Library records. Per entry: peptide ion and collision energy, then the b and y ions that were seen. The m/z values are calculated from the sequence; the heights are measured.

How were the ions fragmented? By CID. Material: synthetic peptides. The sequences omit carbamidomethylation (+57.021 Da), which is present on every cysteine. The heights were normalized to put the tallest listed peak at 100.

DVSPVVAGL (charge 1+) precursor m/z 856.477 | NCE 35
302.135 (2) "b3" | 359.229 (4) "y4" | 399.187 (2) "b4" |
498.256 (12) "b5" | 555.350 (82) "y6" | 597.324 (60) "b6" |
642.382 (26) "y7" | 668.361 (100) "b7" | 725.383 (29) "b8" |
741.451 (3) "y8"

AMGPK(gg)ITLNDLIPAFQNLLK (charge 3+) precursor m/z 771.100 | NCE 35
465.774 (67) "y8 2+" | 487.324 (1) "y4" | 522.316 (3) "y9 2+" |
578.858 (2) "y10 2+" | 599.297 (2) "b5" | 615.382 (2) "y5" |
634.837 (16) "b11 2+" | 636.372 (1) "y11 2+" | 691.379 (42) "b12 2+" |
712.381 (13) "b6" | 762.451 (3) "y6" | 800.459 (1) "y14 2+" |
813.429 (3) "b7" | 833.488 (4) "y7" | 912.987 (1) "b16 2+" |
926.513 (2) "b8" | 930.541 (100) "y8" | 1026.551 (3) "b18 2+" |
1040.556 (1) "b9" | 1043.625 (5) "y9" | 1055.107 (2) "y18 2+" |
1156.709 (1) "y10" | 1268.667 (3) "b11" | 1381.751 (15) "b12"

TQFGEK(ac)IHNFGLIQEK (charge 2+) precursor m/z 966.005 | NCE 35
276.155 (2) "y2" | 377.182 (3) "b3" | 404.214 (12) "y3" |
434.203 (2) "b4" | 474.761 (1) "y8 2+" | 517.298 (20) "y4" |
543.291 (2) "y9 2+" | 549.272 (2) "b9 2+" | 563.246 (4) "b5" |
599.833 (2) "y10 2+" | 622.807 (1) "b10 2+" | 630.382 (12) "y5" |
651.317 (2) "b11 2+" | 684.885 (8) "y11 2+" | 687.404 (28) "y6" |
707.859 (5) "b12 2+" | 733.352 (9) "b6" | 749.407 (7) "y12 2+" |
764.401 (5) "b13 2+" | 777.917 (34) "y13 2+" | 828.431 (12) "b14 2+" |
834.472 (24) "y7" | 846.436 (18) "b7" | 851.452 (92) "y14 2+" |
892.952 (23) "b15 2+" | 915.481 (3) "y15 2+" | 948.515 (100) "y8" |
983.495 (21) "b8" | 1085.574 (84) "y9" | 1097.537 (20) "b9" |
1198.658 (36) "y10" | 1244.606 (18) "b10" | 1301.627 (8) "b11" |
1368.763 (18) "y11" | 1414.711 (22) "b12" | 1497.806 (4) "y12" |
1527.795 (41) "b13" | 1554.828 (10) "y13" | 1655.854 (8) "b14" |
1701.896 (6) "y14" | 1784.897 (3) "b15"

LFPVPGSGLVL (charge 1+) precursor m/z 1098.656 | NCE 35
611.355 (1) "b6" | 642.382 (100) "y7" | 698.387 (2) "b7" |
741.451 (1) "y8" | 755.409 (2) "b8" | 838.503 (53) "y9" |
868.493 (19) "b9" | 967.561 (47) "b10" | 985.572 (2) "y10"

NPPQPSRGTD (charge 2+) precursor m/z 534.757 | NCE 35
212.103 (7) "b2" | 292.114 (3) "y3" | 309.156 (2) "b3" |
429.209 (100) "y8 2+" | 437.214 (11) "b4" | 468.238 (11) "b9 2+" |
477.736 (97) "y9 2+" | 632.300 (48) "y6" | 760.358 (3) "y7" |
857.411 (45) "y8"

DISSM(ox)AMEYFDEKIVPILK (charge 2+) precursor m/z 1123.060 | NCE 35
373.281 (2) "y3" | 403.182 (1) "b4" | 470.334 (100) "y4" |
550.218 (3) "b5" | 569.402 (23) "y5" | 621.255 (8) "b6" |
682.486 (11) "y6" | 747.416 (1) "y12 2+" | 752.295 (7) "b7" |
782.321 (4) "b13 2+" | 810.581 (17) "y7" | 812.936 (13) "y13 2+" |
838.863 (2) "b14 2+" | 848.455 (22) "y14 2+" | 881.338 (11) "b8" |
888.397 (3) "b15 2+" | 921.973 (11) "y15 2+" | 936.923 (3) "b16 2+" |
939.624 (46) "y8" | 965.489 (15) "y16 2+" | 993.465 (5) "b17 2+" |
1009.005 (15) "y17 2+" | 1044.401 (13) "b9" | 1050.007 (9) "b18 2+" |
1054.651 (28) "y9" | 1065.547 (27) "y18 2+" | 1191.470 (11) "b10" |
1201.719 (35) "y10" | 1306.497 (8) "b11" | 1364.782 (43) "y11" |
1435.539 (6) "b12" | 1493.825 (29) "y12" | 1563.634 (3) "b13" |
1624.865 (16) "y13" | 1676.718 (15) "b14" | 1695.903 (11) "y14" |
1775.787 (55) "b15" | 1985.923 (3) "b17"

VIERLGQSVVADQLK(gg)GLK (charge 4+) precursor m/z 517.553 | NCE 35
213.160 (4) "b2" | 317.218 (3) "y3" | 398.737 (1) "b7 2+" |
400.753 (2) "y6 2+" | 442.253 (1) "b8 2+" | 458.267 (1) "y7 2+" |
491.788 (3) "b9 2+" | 493.785 (3) "y8 2+" | 498.303 (4) "b4" |
541.322 (1) "b10 2+" | 543.319 (6) "y9 2+" | 559.356 (4) "y4" |
576.004 (2) "y15 3+" | 576.840 (2) "b11 2+" | 584.332 (2) "b15 3+" |
592.854 (1) "y10 2+" | 619.018 (100) "y16 3+" | 636.370 (4) "y11 2+" |
656.713 (18) "y17 3+" | 672.440 (2) "y5" | 698.383 (1) "b13 2+" |
904.505 (1) "b16 2+"

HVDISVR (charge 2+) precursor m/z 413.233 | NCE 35
175.119 (5) "y1" | 237.135 (42) "b2" | 326.177 (1) "b6 2+" |
352.162 (10) "b3" | 361.219 (5) "y3" | 465.246 (3) "b4" |
474.303 (22) "y4" | 552.278 (1) "b5" | 589.330 (100) "y5" |
651.346 (3) "b6" | 688.399 (33) "y6"

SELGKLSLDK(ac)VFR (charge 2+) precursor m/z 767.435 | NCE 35
314.687 (3) "b6 2+" | 322.187 (7) "y2" | 330.166 (4) "b3" |
387.187 (5) "b4" | 410.240 (1) "y6 2+" | 414.745 (3) "b8 2+" |
421.256 (5) "y3" | 453.756 (1) "y7 2+" | 472.258 (4) "b9 2+" |
515.282 (12) "b5" | 557.311 (3) "b10 2+" | 574.345 (7) "y9 2+" |
591.361 (39) "y4" | 602.856 (23) "y10 2+" | 606.845 (1) "b11 2+" |
628.366 (31) "b6" | 659.398 (46) "y11 2+" | 680.380 (8) "b12 2+" |
706.388 (28) "y5" | 715.398 (11) "b7" | 723.919 (8) "y12 2+" |
819.472 (24) "y6" | 828.483 (10) "b8" | 906.504 (100) "y7" |
943.509 (25) "b9" | 1019.588 (92) "y8" | 1113.615 (5) "b10" |
1147.683 (7) "y9" | 1204.705 (11) "y10" | 1212.683 (7) "b11" |
1317.789 (3) "y11" | 1359.752 (6) "b12"

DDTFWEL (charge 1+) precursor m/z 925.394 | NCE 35
332.109 (1) "b3" | 447.224 (12) "y3" | 479.177 (4) "b4" |
594.292 (4) "y4" | 665.257 (56) "b5" | 695.340 (3) "y5" |
794.299 (100) "b6" | 810.367 (4) "y6"

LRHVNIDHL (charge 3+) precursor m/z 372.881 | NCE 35
132.102 (14) "y1" | 204.129 (8) "b3 2+" | 249.140 (2) "y4 2+" |
253.664 (19) "b4 2+" | 269.161 (10) "y2" | 270.192 (11) "b2" |
306.161 (4) "y5 2+" | 310.685 (39) "b5 2+" | 355.695 (54) "y6 2+" |
384.188 (13) "y3" | 407.251 (79) "b3" | 424.741 (50) "b7 2+" |
493.270 (100) "b8 2+" | 497.272 (29) "y4" | 502.275 (43) "y8 2+" |
506.320 (11) "b4" | 611.315 (45) "y5" | 620.363 (5) "b5" |
710.383 (2) "y6" | 733.447 (3) "b6" | 848.474 (15) "b7"

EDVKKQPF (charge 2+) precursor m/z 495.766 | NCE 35
166.086 (12) "y1" | 236.624 (12) "b4 2+" | 263.139 (50) "y2" |
373.732 (100) "y6 2+" | 413.227 (38) "b7 2+" | 431.245 (25) "y7 2+" |
472.240 (12) "b4" | 519.293 (12) "y4" | 647.388 (19) "y5" |
728.394 (19) "b6" | 746.456 (6) "y6"